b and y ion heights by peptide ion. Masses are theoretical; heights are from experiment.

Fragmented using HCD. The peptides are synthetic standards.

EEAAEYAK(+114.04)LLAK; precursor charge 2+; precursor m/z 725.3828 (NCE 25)
147.113|17 [y1]
218.150|31 [y2]
259.092|28 [b2]
330.130|22 [b3]
331.234|14 [y3]
401.167|15 [b4]
444.318|18 [y4]
460.782|4 [y7^2]
525.303|4 [y8^2]
530.209|13 [b5]
560.822|14 [y9^2]
596.340|31 [y10^2]
660.862|5 [y11^2]
686.456|26 [y5]
693.273|7 [b6]
757.493|58 [y6]
764.310|4 [b7]
920.556|100 [y7]
1006.448|4 [b8]
1049.599|69 [y8]
1119.532|5 [b9]
1120.636|41 [y9]
1191.673|34 [y10]
1232.616|12 [b10]
1303.653|9 [b11]

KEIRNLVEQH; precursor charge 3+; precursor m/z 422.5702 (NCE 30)
156.077|100 [y1]
258.145|1 [b2]
264.169|2 [b4^2]
284.135|7 [y2]
321.190|2 [b5^2]
377.732|5 [b6^2]
413.178|11 [y3]
427.266|6 [b7^2]
448.241|3 [y7^2]
491.788|10 [b8^2]
504.783|28 [y8^2]
512.246|6 [y4]
555.817|5 [b9^2]
569.304|56 [y9^2]
625.330|1 [y5]

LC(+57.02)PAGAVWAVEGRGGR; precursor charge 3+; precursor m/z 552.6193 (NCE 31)
274.122|9 [b2]
494.260|2 [y9^2]
543.794|2 [y10^2]
579.312|1 [y11^2]
607.823|9 [y12^2]
643.342|8 [y13^2]
691.868|100 [y14^2]
771.883|1 [y15^2]

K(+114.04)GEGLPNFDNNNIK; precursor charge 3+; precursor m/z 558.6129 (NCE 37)
147.113|20 [y1]
260.197|9 [y2]
300.167|6 [b2]
374.240|7 [y3]
429.209|15 [b3]
486.231|24 [b4]
488.283|7 [y4]
538.262|7 [y9^2]
599.315|100 [b5]
602.326|35 [y5]
696.367|4 [b6]
717.353|40 [y6]
810.410|12 [b7]
864.421|28 [y7]
978.464|20 [y8]
1075.517|4 [y9]